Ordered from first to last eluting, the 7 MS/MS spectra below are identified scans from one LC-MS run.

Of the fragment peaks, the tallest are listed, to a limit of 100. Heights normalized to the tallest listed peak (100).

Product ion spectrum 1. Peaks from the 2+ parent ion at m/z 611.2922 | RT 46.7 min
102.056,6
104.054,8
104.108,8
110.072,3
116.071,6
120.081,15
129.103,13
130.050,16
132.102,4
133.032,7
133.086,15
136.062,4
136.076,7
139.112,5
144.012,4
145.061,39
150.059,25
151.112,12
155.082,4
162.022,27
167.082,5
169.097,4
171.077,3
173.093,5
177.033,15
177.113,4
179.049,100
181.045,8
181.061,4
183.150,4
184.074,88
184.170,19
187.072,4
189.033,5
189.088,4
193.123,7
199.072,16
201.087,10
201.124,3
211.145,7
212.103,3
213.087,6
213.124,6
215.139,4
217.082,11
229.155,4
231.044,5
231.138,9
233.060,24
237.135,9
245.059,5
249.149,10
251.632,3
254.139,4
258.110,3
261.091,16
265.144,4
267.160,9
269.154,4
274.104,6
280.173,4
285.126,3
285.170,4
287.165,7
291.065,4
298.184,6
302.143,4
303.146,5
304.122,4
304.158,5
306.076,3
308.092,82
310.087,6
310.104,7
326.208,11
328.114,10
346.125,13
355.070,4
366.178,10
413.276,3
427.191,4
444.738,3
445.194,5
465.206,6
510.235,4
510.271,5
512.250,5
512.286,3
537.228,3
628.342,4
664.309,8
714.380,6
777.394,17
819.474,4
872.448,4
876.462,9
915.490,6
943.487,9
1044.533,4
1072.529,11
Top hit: [Acetyl]-SSEVIRGTAEM
Match probability: 99%
Explained peaks: 150.059 -> y1 | 777.394 -> y7 | 261.091 -> y2-18 | 130.050 -> b1 | 199.072 -> b2-18 | 346.125 -> b3 | 217.082 -> b2 | 1072.529 -> b10 | 328.114 -> b3-18 | 876.462 -> y8 | 943.487 -> b9 | 664.309 -> y6 | 104.054 -> imm(M) | 714.380 -> b6 | 915.490 -> a9 | 102.056 -> a1 | 445.194 -> b4 | 872.448 -> b8 | 189.088 -> a2 | 1044.533 -> a10

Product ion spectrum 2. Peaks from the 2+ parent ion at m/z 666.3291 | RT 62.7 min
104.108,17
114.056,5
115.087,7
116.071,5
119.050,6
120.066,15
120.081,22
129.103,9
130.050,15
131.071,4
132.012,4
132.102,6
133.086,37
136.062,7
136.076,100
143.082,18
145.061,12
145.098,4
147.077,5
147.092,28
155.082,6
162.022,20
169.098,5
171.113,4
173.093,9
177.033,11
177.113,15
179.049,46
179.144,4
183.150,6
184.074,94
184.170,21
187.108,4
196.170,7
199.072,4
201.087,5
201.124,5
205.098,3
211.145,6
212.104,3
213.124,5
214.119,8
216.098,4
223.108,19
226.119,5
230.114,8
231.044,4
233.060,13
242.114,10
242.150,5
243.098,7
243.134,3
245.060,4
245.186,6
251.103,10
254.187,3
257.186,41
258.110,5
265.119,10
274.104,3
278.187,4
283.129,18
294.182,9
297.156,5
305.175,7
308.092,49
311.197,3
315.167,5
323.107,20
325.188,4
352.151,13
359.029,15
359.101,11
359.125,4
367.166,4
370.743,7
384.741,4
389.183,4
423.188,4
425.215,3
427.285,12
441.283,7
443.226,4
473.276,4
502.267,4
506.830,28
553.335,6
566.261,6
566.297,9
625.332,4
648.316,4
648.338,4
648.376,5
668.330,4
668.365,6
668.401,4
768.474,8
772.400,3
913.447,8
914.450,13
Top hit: AAATQSLFTASYT
Match probability: 99%
Explained peaks: 136.076 -> imm(Y) | 120.081 -> imm(F) | 283.129 -> y2 | 143.082 -> b2 | 120.066 -> y1 | 352.151 -> y3-18 | 265.119 -> y2-18 | 214.119 -> b3 | 115.087 -> a2 | 297.156 -> b4-18 | 315.167 -> b4 | 423.188 -> y4-18 | 625.332 -> b7-18 | 443.226 -> b5 | 772.400 -> b8-18 | 425.215 -> b5-18

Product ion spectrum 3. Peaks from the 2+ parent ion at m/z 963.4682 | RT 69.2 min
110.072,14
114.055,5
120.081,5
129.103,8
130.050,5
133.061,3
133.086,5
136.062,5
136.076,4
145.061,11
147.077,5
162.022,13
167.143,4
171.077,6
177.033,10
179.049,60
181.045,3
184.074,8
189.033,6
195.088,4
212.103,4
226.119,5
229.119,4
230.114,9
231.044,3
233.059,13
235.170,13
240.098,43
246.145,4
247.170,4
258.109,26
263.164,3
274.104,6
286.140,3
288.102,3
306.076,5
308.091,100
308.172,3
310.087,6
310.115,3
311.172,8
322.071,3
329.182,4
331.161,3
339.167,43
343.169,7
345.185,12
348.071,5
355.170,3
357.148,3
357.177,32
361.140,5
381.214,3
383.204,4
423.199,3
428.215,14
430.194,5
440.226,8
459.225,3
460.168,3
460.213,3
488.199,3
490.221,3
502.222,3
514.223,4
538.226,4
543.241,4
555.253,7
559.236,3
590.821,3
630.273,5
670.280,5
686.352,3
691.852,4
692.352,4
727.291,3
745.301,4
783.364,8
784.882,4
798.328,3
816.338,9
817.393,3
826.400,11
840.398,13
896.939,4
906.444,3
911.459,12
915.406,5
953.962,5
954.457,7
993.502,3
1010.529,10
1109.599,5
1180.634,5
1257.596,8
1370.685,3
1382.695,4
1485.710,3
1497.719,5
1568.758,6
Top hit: AGLGANSDVMVKLDDGHLN
Match probability: 90%
Explained peaks: 110.072 -> imm(H) | 911.459 -> y8 | 1010.529 -> y9 | 440.226 -> y4 | 783.364 -> y7 | 555.253 -> y5 | 670.280 -> y6 | 383.204 -> y3 | 538.226 -> y5-17 | 229.119 -> y2-17 | 246.145 -> y2 | 423.199 -> y4-17 | 133.061 -> y1 | 686.352 -> b14^2+ | 993.502 -> y9-17

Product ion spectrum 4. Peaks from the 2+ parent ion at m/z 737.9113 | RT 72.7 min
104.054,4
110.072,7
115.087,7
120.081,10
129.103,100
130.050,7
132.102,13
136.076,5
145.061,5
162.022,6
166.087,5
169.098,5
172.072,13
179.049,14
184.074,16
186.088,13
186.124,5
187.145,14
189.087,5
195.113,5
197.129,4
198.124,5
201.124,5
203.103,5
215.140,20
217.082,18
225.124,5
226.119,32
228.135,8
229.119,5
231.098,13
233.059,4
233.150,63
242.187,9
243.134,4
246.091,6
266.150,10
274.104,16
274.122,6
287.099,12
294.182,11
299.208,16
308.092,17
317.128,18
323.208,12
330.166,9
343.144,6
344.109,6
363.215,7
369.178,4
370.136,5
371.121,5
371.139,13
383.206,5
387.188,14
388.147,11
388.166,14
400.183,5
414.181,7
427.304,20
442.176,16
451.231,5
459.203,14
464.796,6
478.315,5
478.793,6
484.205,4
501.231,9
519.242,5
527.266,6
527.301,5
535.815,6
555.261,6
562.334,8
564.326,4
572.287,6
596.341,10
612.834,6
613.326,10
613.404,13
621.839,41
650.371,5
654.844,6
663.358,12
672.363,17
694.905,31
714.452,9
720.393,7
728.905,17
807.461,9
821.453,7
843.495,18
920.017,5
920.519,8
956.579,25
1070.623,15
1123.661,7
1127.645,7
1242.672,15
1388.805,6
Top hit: KGIKSVTELNGDTI
Match probability: 99%
Explained peaks: 233.150 -> y2 | 621.839 -> b12^2+ | 956.579 -> b9 | 215.140 -> y2-18 | 427.304 -> b4 | 843.495 -> b8 | 728.905 -> parent-18^2+ | 672.363 -> b13^2+ | 299.208 -> b3 | 274.104 -> int GDT | 1242.672 -> b12 | 1070.623 -> b10 | 387.188 -> y4-18 | 613.404 -> b6 | 132.102 -> y1 | 663.358 -> b13-18^2+ | 287.099 -> int NGD | 388.147 -> int NGDT | 613.326 -> b12-17^2+ | 501.231 -> y5-18 | 330.166 -> y3-18 | 714.452 -> b7 | 1127.645 -> b11 | 535.815 -> b10^2+ | 612.834 -> b12-18^2+ | 478.793 -> b9^2+ | 400.183 -> int LNGD | 527.301 -> b10-17^2+ | 169.098 -> b2-17 | 519.242 -> y5 | 186.124 -> b2 | 564.326 -> b11^2+

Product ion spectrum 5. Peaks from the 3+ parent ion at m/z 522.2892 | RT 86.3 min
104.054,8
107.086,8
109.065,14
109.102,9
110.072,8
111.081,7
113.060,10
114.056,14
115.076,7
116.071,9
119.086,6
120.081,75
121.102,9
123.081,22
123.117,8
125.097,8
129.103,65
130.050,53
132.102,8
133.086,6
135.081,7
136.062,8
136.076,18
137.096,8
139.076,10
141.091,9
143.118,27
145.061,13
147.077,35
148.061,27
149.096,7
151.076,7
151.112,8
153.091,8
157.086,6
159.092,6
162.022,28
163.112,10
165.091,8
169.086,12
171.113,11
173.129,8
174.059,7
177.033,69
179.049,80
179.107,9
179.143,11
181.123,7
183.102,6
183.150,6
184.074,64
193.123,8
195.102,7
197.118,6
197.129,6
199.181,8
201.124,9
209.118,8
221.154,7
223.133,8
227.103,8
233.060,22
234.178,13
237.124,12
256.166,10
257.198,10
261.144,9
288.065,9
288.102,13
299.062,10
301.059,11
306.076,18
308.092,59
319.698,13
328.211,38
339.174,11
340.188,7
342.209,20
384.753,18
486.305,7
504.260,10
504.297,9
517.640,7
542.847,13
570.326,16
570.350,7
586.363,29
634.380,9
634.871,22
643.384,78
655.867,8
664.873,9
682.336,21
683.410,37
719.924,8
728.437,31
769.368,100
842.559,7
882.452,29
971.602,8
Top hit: KKSPEIISGRMTFA
Match probability: 90%
Explained peaks: 769.368 -> y7 | 120.081 -> imm(F) | 129.103 -> b2^2+ | 683.410 -> b6 | 882.452 -> y8 | 682.336 -> y6 | 342.209 -> b6^2+ | 570.326 -> b5 | 237.124 -> y2 | 257.198 -> b2 | 664.873 -> b12^2+ | 104.054 -> imm(M) | 655.867 -> b12-18^2+ | 340.188 -> int PEI

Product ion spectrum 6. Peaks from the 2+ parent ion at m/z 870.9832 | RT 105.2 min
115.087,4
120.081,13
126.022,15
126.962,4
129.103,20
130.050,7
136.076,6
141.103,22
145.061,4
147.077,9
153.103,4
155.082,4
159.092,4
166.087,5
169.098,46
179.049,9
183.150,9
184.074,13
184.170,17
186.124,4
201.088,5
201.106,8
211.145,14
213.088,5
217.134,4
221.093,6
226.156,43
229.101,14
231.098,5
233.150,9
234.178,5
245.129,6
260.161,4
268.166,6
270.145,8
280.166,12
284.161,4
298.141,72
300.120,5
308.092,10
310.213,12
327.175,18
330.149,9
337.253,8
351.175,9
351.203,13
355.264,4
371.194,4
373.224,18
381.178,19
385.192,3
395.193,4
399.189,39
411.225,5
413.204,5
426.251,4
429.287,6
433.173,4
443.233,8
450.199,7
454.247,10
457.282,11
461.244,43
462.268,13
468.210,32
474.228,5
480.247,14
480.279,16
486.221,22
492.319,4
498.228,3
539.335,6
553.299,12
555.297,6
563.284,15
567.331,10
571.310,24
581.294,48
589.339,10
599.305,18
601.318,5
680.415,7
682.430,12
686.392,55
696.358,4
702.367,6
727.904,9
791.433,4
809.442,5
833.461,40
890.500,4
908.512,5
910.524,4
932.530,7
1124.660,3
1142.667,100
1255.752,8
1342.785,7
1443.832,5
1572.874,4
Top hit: PAETSLPLVFPKPMTL
Match probability: 99%
Explained peaks: 1142.667 -> y10 | 298.141 -> b3 | 686.392 -> y6 | 581.294 -> b6-18 | 169.098 -> b2 | 226.156 -> int PK | 461.244 -> y4 | 833.461 -> y7 | 399.189 -> b4 | 468.210 -> b5-18 | 571.310 -> a6 | 486.221 -> b5 | 141.103 -> a2 | 381.178 -> b4-18 | 599.305 -> b6 | 373.224 -> int FPK | 211.145 -> int LP | 229.101 -> int PM | 120.081 -> imm(F) | 682.430 -> int PLVFPK | 310.213 -> int PLV | 457.282 -> int PLVF | 454.247 -> int PKPM | 589.339 -> y5 | 233.150 -> y2 | 183.150 -> int LP-28 | 330.149 -> int PMT | 443.233 -> y4-18 | 1255.752 -> y11 | 270.145 -> a3 | 201.106 -> int PM-28 | 1342.785 -> y12 | 932.530 -> y8 | 245.129 -> int FP | 555.297 -> int PKPMT | 809.442 -> b8 | 231.098 -> int ET | 213.088 -> int ET-18 | 908.512 -> b9 | 201.088 -> int AE | 1443.832 -> y13 | 217.134 -> int FP-28 | 696.358 -> b7 | 1572.874 -> y14 | 890.500 -> b9-18 | 791.433 -> b8-18 | 371.194 -> a4 | 1124.660 -> y10-18

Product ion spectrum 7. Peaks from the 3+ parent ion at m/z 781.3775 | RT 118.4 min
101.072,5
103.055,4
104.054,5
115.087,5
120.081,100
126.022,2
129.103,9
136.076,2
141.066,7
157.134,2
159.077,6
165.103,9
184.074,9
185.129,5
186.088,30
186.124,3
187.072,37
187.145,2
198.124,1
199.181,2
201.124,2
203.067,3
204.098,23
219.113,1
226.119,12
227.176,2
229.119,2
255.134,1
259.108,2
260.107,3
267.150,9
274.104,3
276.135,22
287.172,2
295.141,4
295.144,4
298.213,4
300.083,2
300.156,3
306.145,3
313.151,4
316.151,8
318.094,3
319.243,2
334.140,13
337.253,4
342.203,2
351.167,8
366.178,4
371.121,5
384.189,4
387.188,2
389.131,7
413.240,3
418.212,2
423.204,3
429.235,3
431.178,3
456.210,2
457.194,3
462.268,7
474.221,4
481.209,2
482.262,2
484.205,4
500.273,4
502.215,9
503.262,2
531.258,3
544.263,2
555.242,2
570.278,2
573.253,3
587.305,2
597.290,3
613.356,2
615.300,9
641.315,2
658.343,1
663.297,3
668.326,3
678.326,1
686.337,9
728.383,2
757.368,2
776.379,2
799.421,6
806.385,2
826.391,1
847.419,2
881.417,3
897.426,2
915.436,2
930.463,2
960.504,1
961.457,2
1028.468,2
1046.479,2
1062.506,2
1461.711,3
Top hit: ADSDLLALMTGKMNPQSAFFQG
Match probability: 99%
Explained peaks: 120.081 -> imm(F) | 187.072 -> b2 | 186.088 -> y2-18 | 204.098 -> y2 | 276.135 -> int FQ | 334.140 -> y3-17 | 226.119 -> int PQ | 502.215 -> b5 | 267.150 -> int FF-28 | 686.337 -> b7 | 615.300 -> b6 | 351.167 -> y3 | 316.151 -> int SDL | 389.131 -> b4 | 159.077 -> a2 | 799.421 -> b8 | 101.072 -> imm(Q) | 104.054 -> imm(M) | 371.121 -> b4-18 | 185.129 -> int LA | 313.151 -> int PQS | 484.205 -> b5-18 | 474.221 -> a5 | 295.141 -> int PQS-18 | 298.213 -> int LLA | 295.144 -> int FF | 384.189 -> int PQSA | 531.258 -> int PQSAF | 318.094 -> int DSD | 597.290 -> b6-18 | 668.326 -> b7-18 | 274.104 -> b3 | 1461.711 -> b14 | 881.417 -> y8 | 186.124 -> int GK | 306.145 -> int SAF | 431.178 -> int DSDL | 429.235 -> int SDLL | 413.240 -> int DLLA | 203.067 -> int DS | 423.204 -> int FFQ | 229.119 -> int DL | 227.176 -> int LL | 342.203 -> int DLL | 930.463 -> b9 | 587.305 -> a6 | 287.172 -> int TGK | 201.124 -> int DL-28 | 157.134 -> int LA-28 | 199.181 -> int LL-28 | 300.083 -> int DSD-18 | 481.209 -> y4-17 | 418.212 -> int MTGK | 658.343 -> a7 | 678.326 -> int PQSAFF | 198.124 -> int PQ-28 | 219.113 -> int AF

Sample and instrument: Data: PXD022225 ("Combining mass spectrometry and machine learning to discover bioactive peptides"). The sample material stems from Mus musculus. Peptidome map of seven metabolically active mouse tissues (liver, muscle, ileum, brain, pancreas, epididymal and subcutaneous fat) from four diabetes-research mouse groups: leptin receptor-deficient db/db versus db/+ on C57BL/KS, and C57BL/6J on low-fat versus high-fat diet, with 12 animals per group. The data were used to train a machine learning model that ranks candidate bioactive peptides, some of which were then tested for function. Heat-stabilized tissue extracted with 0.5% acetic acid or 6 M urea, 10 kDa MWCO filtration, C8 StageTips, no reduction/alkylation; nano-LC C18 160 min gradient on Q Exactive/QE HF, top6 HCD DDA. No protease digestion was performed before the peptides were measured. Note that fragmentation was by HCD.